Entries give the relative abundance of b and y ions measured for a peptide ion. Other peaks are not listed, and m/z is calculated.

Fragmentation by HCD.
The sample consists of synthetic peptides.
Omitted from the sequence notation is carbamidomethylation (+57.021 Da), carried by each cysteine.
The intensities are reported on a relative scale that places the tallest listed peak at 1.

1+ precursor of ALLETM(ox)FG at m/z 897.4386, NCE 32
<pre>
185.128 | 0.970 "b2"
223.108 | 0.220 "y2"
298.213 | 0.790 "b3"
370.143 | 1.000 "y3"
427.255 | 0.320 "b4"
471.191 | 0.730 "y4"
528.303 | 0.530 "b5"
600.233 | 0.050 "y5"
675.338 | 0.230 "b6"
713.317 | 0.090 "y6"
822.407 | 0.030 "b7"
</pre>

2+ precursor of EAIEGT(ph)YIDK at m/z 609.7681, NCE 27
<pre>
147.113 | 0.260 "y1"
201.087 | 0.850 "b2"
262.140 | 0.460 "y2"
314.171 | 0.220 "b3"
375.224 | 0.200 "y3"
443.214 | 0.100 "b4"
453.186 | 0.070 "y7 2+"
509.728 | 0.590 "y8 2+"
538.287 | 0.260 "y4"
719.301 | 0.070 "y5"
776.323 | 1.000 "y6"
905.365 | 0.900 "y7"
1018.449 | 0.510 "y8"
1089.486 | 0.070 "y9"
</pre>

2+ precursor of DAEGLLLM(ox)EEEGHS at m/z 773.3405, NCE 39
<pre>
106.050 | 0.080 "y1"
187.071 | 1.000 "b2"
243.109 | 0.480 "y2"
300.130 | 0.350 "y3"
316.114 | 0.310 "b3"
373.135 | 0.530 "b4"
429.173 | 0.240 "y4"
486.219 | 0.140 "b5"
558.215 | 0.140 "y5"
687.258 | 0.140 "y6"
834.293 | 0.120 "y7"
947.378 | 0.100 "y8"
1060.462 | 0.060 "y9"
</pre>

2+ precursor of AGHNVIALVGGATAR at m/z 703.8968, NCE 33
<pre>
175.119 | 0.090 "y1"
246.156 | 0.020 "y2"
266.125 | 0.450 "b3"
347.204 | 0.020 "y3"
380.168 | 0.560 "b4"
418.241 | 0.010 "y4"
475.262 | 0.050 "y5"
479.236 | 0.620 "b5"
532.284 | 0.370 "y6"
592.320 | 0.240 "b6"
631.352 | 0.330 "y7"
639.867 | 0.220 "y13 2+"
663.357 | 0.150 "b7"
668.378 | 0.020 "y14 2+"
744.436 | 0.340 "y8"
776.441 | 0.090 "b8"
815.473 | 0.900 "y9"
875.510 | 0.050 "b9"
928.557 | 1.000 "y10"
1027.626 | 0.350 "y11"
1141.669 | 0.470 "y12"
</pre>

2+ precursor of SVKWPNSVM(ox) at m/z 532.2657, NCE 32
<pre>
166.053 | 1.000 "y1"
187.108 | 0.120 "b2"
265.122 | 0.130 "y2"
315.203 | 0.060 "b3"
352.154 | 0.030 "y3"
356.692 | 0.020 "b6 2+"
400.208 | 0.030 "b7 2+"
501.282 | 0.260 "b4"
563.249 | 0.300 "y5"
598.335 | 0.020 "b5"
712.378 | 0.170 "b6"
749.329 | 0.120 "y6"
799.410 | 0.100 "b7"
877.424 | 0.280 "y7"
898.478 | 0.070 "b8"
</pre>

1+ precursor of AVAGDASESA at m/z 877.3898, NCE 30
<pre>
171.113 | 0.878 "b2"
177.087 | 0.244 "y2"
242.150 | 0.622 "b3"
299.171 | 0.219 "b4"
306.130 | 0.183 "y3"
393.162 | 0.268 "y4"
414.198 | 1.000 "b5"
464.199 | 0.146 "y5"
485.235 | 0.915 "b6"
572.267 | 0.415 "b7"
579.226 | 0.061 "y6"
636.247 | 0.219 "y7"
701.310 | 0.329 "b8"
707.284 | 0.476 "y8"
788.342 | 0.232 "b9"
</pre>

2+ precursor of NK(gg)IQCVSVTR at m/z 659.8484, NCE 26
<pre>
175.119 | 0.060 "y1"
276.167 | 0.100 "y2"
357.188 | 0.550 "b2"
375.235 | 0.060 "y3"
462.267 | 0.230 "y4"
470.272 | 0.400 "b3"
561.336 | 0.080 "y5"
598.331 | 0.070 "b4"
602.827 | 0.340 "y9 2+"
721.366 | 0.320 "y6"
849.425 | 0.830 "y7"
857.430 | 0.060 "b6"
962.509 | 1.000 "y8"
1043.530 | 0.050 "b8"
</pre>

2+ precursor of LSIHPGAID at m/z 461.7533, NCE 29
<pre>
134.045 | 0.410 "y1"
201.123 | 0.110 "b2"
247.129 | 0.110 "y2"
303.174 | 0.050 "b6 2+"
338.692 | 0.120 "b7 2+"
451.266 | 0.250 "b4"
472.240 | 0.300 "y5"
605.341 | 0.050 "b6"
676.378 | 1.000 "b7"
722.383 | 0.100 "y7"
789.462 | 0.150 "b8"
809.415 | 0.260 "y8"
</pre>

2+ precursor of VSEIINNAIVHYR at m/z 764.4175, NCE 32
<pre>
175.119 | 0.130 "y1"
187.108 | 0.140 "b2"
316.150 | 0.550 "b3"
338.182 | 0.210 "y2"
429.234 | 0.320 "b4"
475.241 | 0.380 "y3"
493.762 | 0.050 "y8 2+"
542.318 | 0.050 "b5"
550.304 | 0.110 "y9 2+"
574.310 | 0.440 "y4"
606.846 | 0.100 "y10 2+"
656.361 | 0.020 "b6"
671.367 | 0.070 "y11 2+"
687.394 | 0.270 "y5"
714.883 | 0.100 "y12 2+"
758.431 | 0.250 "y6"
770.404 | 0.020 "b7"
841.441 | 0.050 "b8"
872.474 | 0.340 "y7"
954.525 | 0.010 "b9"
986.517 | 1.000 "y8"
1099.601 | 0.770 "y9"
1190.653 | 0.030 "b11"
1212.685 | 0.140 "y10"
1341.727 | 0.050 "y11"
1428.759 | 0.040 "y12"
</pre>